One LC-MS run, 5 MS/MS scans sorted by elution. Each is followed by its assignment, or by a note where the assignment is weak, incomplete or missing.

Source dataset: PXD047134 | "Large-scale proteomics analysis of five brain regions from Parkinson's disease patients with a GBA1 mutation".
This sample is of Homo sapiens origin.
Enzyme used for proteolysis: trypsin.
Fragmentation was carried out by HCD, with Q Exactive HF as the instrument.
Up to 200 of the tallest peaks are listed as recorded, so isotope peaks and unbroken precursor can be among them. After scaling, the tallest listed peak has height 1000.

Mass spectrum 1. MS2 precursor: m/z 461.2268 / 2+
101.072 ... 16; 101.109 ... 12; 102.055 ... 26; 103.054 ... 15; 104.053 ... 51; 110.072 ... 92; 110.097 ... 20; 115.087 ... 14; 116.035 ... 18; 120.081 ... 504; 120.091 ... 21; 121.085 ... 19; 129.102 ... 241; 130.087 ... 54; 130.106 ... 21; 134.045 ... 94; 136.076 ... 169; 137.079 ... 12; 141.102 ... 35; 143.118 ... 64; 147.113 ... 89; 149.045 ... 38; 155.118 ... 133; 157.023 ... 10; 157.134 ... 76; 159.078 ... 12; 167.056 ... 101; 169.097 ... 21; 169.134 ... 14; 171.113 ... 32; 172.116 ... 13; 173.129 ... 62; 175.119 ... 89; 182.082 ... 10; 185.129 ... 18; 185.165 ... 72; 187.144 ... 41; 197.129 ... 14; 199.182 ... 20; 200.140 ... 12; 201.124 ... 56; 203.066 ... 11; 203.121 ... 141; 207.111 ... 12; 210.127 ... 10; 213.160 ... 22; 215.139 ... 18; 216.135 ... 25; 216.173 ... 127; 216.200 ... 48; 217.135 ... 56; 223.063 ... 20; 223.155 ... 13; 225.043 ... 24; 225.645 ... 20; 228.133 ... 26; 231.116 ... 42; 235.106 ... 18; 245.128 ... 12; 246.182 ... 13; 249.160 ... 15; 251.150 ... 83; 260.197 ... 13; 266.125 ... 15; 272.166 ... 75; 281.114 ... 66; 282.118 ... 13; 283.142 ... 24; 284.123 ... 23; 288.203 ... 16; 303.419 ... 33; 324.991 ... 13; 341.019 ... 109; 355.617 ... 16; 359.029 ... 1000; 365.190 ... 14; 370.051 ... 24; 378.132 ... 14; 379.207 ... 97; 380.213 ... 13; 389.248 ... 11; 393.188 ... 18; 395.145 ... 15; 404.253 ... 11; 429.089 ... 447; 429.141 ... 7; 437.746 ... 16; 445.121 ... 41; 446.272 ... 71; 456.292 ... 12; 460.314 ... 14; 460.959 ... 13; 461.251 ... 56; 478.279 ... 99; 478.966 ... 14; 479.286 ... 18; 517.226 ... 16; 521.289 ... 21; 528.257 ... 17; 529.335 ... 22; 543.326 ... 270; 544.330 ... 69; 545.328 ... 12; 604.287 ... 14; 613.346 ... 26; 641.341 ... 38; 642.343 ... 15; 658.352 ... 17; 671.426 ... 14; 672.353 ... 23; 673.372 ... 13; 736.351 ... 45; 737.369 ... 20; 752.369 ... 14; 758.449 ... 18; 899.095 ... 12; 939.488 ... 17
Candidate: LHQVYFD
Match probability: 0.45
Identified fragments:
- 101.072: Q immonium
- 110.072: H immonium
- 116.035: y1-H2O
- 120.081: F immonium
- 121.085: F immonium isotope
- 134.045: y1
- 136.076: Y immonium
- 137.079: Y immonium isotope
- 223.155: a2
- 251.150: b2
- 281.114: y2
- 282.118: y2 isotope
- 379.207: b3
- 380.213: b3 isotope
- 478.279: b4
- 479.286: b4 isotope
- 528.257: HQVY internal
- 613.346: a5
- 641.341: b5
- 642.343: b5 isotope

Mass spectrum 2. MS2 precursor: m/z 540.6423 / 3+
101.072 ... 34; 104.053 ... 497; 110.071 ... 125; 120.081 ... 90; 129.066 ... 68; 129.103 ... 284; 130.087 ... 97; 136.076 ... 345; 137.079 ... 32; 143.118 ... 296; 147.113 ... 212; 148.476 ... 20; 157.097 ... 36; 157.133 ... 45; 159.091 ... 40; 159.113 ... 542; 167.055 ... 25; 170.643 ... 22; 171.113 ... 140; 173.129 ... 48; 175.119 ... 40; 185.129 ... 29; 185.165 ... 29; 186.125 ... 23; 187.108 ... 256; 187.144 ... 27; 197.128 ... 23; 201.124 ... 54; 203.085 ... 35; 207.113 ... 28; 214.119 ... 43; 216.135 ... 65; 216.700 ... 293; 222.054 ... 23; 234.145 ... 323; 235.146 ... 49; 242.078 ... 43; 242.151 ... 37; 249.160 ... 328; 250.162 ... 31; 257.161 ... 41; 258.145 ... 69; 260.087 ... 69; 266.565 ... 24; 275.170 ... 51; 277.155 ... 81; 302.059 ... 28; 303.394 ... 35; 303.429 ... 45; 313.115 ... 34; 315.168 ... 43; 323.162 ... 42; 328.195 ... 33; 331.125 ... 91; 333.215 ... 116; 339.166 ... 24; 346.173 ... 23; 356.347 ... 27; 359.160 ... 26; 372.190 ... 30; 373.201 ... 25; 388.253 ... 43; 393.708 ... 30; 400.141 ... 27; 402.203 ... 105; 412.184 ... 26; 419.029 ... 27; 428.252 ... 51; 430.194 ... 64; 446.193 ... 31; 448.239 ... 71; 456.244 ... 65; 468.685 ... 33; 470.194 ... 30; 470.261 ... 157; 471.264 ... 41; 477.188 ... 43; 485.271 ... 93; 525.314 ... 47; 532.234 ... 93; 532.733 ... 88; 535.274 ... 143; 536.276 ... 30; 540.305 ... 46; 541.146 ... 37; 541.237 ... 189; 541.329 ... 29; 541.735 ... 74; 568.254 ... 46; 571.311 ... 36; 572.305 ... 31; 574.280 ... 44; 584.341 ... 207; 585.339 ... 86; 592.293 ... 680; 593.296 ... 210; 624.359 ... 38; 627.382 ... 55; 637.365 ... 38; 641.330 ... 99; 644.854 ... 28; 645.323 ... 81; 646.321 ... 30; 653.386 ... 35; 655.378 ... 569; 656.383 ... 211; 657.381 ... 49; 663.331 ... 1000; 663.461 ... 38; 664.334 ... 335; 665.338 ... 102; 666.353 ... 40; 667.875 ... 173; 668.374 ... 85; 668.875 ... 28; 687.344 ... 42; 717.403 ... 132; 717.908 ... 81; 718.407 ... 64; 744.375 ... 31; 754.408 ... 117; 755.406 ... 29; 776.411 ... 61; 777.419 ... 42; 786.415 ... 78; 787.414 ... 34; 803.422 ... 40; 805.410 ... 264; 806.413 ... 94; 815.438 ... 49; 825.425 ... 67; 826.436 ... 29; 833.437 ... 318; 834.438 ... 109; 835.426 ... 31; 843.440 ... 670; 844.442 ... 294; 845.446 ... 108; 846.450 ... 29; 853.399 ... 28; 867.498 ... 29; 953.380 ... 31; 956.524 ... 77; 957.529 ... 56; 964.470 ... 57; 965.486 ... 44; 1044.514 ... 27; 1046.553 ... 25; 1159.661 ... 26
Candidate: SVVSLD[-18.0106]GDKLVHIQK
Match probability: 0.35
Could also be: SVVSLDGD[-18.0106]KLVHIQK (confidence 0.30)
The doubt is over which residue is modified.
Identified fragments under the best match:
- 101.072: Q immonium
- 110.071: H immonium
- 129.103: y1-H2O
- 130.087: y1-NH3
- 147.113: y1
- 159.113: a2
- 187.108: b2
- 257.161: y2-H2O
- 258.145: y2-NH3
- 275.170: y2
- 388.253: y3
- 525.314: y4
- 624.359: y11++
- 667.875: y12++
- 668.374: y12++ isotope
- 668.875: y12++ 2nd isotope
- 717.403: y13++
- 717.908: y13++ isotope
- 718.407: y13++ 2nd isotope

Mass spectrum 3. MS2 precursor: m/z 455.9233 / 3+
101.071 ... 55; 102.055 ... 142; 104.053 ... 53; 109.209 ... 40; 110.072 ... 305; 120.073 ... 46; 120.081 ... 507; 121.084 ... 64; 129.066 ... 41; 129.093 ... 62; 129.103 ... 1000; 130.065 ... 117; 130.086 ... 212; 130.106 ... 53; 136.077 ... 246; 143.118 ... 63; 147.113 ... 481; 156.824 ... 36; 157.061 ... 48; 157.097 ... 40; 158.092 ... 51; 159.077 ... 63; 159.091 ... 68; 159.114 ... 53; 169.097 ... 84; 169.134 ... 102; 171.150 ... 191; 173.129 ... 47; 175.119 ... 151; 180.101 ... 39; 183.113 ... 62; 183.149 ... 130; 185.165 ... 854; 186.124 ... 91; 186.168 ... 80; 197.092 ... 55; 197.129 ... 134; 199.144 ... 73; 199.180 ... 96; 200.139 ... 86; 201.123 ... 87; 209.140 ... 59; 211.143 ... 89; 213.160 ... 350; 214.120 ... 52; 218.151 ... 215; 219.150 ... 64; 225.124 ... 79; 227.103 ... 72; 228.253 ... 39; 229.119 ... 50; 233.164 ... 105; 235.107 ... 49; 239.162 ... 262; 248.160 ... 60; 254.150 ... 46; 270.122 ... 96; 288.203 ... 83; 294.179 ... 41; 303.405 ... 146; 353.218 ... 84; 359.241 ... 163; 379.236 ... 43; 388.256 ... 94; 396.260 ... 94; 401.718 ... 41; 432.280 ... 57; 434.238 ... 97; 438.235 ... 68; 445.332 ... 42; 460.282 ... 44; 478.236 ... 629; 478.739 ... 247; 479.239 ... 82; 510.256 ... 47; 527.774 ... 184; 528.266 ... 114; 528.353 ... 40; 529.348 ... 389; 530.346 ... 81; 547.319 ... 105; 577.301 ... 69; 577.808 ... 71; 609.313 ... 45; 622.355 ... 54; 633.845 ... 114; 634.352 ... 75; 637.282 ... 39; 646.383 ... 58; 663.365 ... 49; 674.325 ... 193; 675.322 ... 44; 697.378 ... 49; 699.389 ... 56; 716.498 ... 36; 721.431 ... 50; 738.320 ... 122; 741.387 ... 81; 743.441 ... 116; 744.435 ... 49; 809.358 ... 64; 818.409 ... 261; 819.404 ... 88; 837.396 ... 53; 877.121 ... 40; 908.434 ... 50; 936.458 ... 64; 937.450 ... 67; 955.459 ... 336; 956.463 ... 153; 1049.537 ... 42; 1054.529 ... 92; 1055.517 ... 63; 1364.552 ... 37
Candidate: VLVVHD[-18.0106]GFEGLAK
Match probability: 0.55
Could also be: VLVVHDGFE[-18.0106]GLAK (confidence 0.35)
The doubt is over which residue is modified.
Identified fragments under the best match:
- 102.055: E immonium
- 110.072: H immonium
- 120.081: F immonium
- 121.084: F immonium isotope
- 129.103: y1-H2O
- 130.086: y1-NH3
- 130.106: y1-H2O isotope
- 147.113: y1
- 185.165: a2
- 186.168: a2 isotope
- 200.139: y2-H2O
- 201.123: y2-NH3
- 213.160: b2
- 218.151: y2
- 388.256: y4
- 478.236: y9++
- 478.739: y9++ isotope
- 479.239: y9++ 2nd isotope
- 527.774: y10++
- 577.301: y11++
- 577.808: y11++ isotope
- 633.845: y12++
- 634.352: y12++ isotope
- 818.409: y8
- 937.450: y9-H2O
- 955.459: y9
- 956.463: y9 isotope
- 1054.529: y10

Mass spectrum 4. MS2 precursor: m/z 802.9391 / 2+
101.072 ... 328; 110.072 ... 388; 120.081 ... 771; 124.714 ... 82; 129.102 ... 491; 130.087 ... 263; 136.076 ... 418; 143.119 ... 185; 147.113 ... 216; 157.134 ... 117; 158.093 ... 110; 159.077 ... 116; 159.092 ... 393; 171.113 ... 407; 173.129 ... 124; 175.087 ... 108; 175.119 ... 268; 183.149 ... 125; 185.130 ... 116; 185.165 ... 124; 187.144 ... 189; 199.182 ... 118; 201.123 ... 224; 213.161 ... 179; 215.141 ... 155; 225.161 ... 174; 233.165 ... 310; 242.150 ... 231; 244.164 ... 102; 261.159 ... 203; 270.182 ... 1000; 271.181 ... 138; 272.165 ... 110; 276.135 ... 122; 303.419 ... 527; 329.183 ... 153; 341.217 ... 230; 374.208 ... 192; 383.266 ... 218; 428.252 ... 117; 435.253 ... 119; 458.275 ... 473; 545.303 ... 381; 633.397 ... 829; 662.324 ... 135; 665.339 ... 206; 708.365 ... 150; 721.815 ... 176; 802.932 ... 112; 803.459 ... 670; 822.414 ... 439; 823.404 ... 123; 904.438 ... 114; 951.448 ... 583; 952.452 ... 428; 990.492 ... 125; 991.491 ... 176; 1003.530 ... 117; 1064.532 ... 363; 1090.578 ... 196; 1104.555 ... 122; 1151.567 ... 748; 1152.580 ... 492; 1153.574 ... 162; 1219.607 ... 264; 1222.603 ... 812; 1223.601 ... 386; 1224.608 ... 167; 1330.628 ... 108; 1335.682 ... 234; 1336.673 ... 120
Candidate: GLVIASLENYSPVSR
Match probability: 0.99
Identified fragments:
- 136.076: Y immonium
- 143.119: a2
- 157.134: IA-CO internal
- 158.093: y1-NH3
- 159.077: AS internal
- 171.113: b2
- 173.129: SL-CO internal
- 175.119: y1
- 185.130: IA internal
- 185.165: LV-CO internal
- 201.123: SL internal
- 213.161: LV internal
- 270.182: b3
- 383.266: b4
- 458.275: y4
- 545.303: y5
- 708.365: y6
- 802.932: prec++
- 822.414: y7
- 951.448: y8
- 952.452: y8 isotope
- 1064.532: y9
- 1151.567: y10
- 1152.580: y10 isotope
- 1153.574: y10 2nd isotope
- 1222.603: y11
- 1223.601: y11 isotope
- 1224.608: y11 2nd isotope
- 1335.682: y12
- 1336.673: y12 isotope

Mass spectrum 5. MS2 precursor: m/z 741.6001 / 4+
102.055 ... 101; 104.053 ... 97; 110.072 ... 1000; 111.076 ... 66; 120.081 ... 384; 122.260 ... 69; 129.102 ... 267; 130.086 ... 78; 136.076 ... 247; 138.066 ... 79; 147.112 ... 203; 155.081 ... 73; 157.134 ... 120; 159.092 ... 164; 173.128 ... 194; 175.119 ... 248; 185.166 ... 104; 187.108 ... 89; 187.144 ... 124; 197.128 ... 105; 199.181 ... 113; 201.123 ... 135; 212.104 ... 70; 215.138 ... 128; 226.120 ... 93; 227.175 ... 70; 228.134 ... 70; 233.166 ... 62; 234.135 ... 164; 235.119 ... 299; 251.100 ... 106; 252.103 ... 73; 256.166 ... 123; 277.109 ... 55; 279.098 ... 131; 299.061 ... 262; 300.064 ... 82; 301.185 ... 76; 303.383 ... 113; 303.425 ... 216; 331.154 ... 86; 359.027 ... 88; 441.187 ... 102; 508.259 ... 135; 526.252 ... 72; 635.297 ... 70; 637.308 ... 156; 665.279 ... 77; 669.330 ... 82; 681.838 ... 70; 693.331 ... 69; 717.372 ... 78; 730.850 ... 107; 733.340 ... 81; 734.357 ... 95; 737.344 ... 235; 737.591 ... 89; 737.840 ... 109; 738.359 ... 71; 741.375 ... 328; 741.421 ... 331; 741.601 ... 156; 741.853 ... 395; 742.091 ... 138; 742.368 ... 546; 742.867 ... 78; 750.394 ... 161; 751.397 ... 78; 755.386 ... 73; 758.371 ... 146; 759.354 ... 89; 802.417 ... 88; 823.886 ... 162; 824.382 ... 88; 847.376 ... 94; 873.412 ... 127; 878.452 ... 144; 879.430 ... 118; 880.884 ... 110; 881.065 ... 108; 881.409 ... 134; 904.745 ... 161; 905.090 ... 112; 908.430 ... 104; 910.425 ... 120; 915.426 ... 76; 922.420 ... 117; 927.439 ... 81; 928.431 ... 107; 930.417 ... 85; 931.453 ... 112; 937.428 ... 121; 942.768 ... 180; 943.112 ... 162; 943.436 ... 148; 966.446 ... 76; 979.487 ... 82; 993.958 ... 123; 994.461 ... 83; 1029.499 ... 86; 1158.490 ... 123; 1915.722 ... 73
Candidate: HPNGTQETILLNHTFNETQIEWFR and a calcium ion in place of two protons (+37.947 Da), position not fixed by the fragments
Match probability: 0.40
Identified fragments:
- 102.055: E immonium
- 110.072: H immonium
- 111.076: H immonium isotope
- 120.081: F immonium
- 159.092: W immonium
- 175.119: y1
- 235.119: b2
- 331.154: b3-H2O
- 508.259: y3
- 635.297: b6
- 637.308: y4
- 737.344: prec-NH3++++
- 737.591: prec-NH3++++ isotope
- 737.840: prec-NH3++++ 2nd isotope
- 741.601: prec++++
- 741.853: prec++++ isotope
- 750.394: y5
- 751.397: y5 isotope
- 878.452: y6
- 910.425: y22+++
- 928.431: b16++
- 930.417: b23+++
- 942.768: y23+++
- 979.487: y7